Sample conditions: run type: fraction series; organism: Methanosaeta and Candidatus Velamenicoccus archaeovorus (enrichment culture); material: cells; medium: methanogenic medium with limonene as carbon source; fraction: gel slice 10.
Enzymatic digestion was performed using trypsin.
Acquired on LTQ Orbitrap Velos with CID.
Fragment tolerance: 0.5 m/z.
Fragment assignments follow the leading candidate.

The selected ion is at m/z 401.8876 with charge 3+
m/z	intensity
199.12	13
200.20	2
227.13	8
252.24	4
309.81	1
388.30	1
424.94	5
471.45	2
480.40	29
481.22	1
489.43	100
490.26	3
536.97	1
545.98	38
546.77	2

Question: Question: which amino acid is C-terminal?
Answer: Leucine or isoleucine, symbol L/I.

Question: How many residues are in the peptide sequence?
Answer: 10 residues.

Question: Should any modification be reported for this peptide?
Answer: No, nothing to report.

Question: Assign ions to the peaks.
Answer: {"y8^2": 489.43, "y9^2": 545.98, "y8-18^2": 480.40, "a2": 199.12, "b2": 227.13, "y7^2": 424.94, "y4^2": 252.24}

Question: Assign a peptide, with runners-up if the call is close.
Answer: IIETEDDKKL
Confidence: confident
Other contenders: nothing close